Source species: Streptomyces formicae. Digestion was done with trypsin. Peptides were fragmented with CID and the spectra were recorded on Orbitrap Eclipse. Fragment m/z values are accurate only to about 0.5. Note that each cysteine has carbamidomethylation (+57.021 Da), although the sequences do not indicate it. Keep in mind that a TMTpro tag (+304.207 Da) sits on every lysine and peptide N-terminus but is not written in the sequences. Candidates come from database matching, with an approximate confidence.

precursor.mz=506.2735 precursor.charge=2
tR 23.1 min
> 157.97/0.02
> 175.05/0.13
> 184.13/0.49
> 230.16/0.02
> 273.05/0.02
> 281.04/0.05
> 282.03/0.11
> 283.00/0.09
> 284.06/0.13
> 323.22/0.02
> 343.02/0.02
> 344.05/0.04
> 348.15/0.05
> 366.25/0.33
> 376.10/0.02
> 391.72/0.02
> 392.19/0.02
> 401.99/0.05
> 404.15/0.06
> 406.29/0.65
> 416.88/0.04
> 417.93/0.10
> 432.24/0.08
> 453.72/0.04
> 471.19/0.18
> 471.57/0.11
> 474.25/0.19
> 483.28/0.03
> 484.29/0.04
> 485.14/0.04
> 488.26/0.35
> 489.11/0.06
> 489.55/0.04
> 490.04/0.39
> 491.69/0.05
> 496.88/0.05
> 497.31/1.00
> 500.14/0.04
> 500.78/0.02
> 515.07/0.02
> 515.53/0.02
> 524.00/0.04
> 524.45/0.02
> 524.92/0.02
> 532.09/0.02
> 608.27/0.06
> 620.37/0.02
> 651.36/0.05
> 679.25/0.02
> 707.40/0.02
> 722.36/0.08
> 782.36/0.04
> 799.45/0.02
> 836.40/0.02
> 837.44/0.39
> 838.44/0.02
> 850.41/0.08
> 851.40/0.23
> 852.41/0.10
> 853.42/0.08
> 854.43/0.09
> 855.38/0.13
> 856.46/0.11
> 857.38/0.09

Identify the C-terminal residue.
Residue: arginine (R).

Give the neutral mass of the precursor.
1010.532 Da = 2 × (m/z − 1.00728).

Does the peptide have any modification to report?
None.

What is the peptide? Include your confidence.
STSAADR
Conf.: strong, 95%

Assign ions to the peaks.
175.05 (y1); 273.05 (y2-17); 344.05 (y3-17); 392.19 (b1); 432.24 (y4); 497.31 (prec-18^2); 651.36 (b4); 722.36 (b5); 837.44 (b6); 838.44 (b6 M+1)

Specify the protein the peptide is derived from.
Neopullulanase / Maltodextrin glucosidase (KY5_2221c, A0A291Q692), residues 696 to 702.